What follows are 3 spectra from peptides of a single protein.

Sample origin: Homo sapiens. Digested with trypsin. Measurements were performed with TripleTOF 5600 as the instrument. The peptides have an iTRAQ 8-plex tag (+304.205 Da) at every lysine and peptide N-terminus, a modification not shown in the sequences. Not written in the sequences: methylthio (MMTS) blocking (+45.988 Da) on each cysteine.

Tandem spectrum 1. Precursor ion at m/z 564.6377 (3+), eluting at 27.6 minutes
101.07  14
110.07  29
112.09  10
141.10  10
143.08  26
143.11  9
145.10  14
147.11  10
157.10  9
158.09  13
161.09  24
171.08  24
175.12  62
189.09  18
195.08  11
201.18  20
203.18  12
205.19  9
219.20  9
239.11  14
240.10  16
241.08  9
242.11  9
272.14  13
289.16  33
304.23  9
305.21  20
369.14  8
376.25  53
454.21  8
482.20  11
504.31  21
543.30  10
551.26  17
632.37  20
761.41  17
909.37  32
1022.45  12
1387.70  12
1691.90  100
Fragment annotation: precursor at 1691.90, y1 at 175.12, b1 at 376.25, b2 at 504.31, b3 at 632.37, b4 at 761.41, imm Q at 101.07, y1-NH3 at 158.09, y4-NH3 at 543.30, imm R-NH3 at 112.09
Possible sequences:
1) AQQELEEQTRR, 99%

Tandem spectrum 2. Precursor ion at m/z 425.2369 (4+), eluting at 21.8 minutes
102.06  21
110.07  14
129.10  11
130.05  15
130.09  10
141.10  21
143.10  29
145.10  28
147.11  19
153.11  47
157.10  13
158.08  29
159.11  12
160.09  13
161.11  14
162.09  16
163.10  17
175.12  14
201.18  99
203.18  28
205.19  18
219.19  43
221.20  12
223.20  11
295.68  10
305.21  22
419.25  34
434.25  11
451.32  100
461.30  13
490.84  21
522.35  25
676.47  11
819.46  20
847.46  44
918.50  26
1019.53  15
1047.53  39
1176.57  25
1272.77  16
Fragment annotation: y1 at 451.32, b4 at 847.46, b6 at 1047.53, b5 at 918.50, y2 at 522.35, b7 at 1176.57, whole tag at 305.21, a4 at 819.46, a6 at 1019.53, b1 at 434.25, b2^2 at 295.68
Possible sequences:
1) ERQEAEEAK, 99%

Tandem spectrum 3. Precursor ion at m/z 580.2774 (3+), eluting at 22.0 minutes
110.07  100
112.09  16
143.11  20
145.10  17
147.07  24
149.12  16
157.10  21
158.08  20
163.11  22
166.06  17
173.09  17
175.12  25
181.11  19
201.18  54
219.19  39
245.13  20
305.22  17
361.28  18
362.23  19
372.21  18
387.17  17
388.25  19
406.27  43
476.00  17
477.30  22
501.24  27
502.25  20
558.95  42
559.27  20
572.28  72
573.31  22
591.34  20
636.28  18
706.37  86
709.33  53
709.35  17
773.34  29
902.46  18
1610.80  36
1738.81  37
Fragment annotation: imm H at 110.07, b4 at 706.37, y5-CH4SO at 572.28, b10^2 at 709.33, precursor-CH4SO^3 at 558.95, precursor at 1738.81, y6 at 773.34, y4-CH4SO at 501.24, y1 at 175.12, b2 at 477.30, b3 at 591.34, y5 at 636.28, y6^2 at 387.17, imm R-NH3 at 112.09
Possible sequences:
1) TANDM(ox)IHAENM(ox)R, 99%

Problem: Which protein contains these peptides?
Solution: Moesin (MSN, P26038).

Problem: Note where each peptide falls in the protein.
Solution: AQQELEEQTRR (361-371), ERQEAEEAK (392-400), TANDMIHAENMR (539-550).

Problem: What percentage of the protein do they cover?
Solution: 32 of 577 residues covered (6%).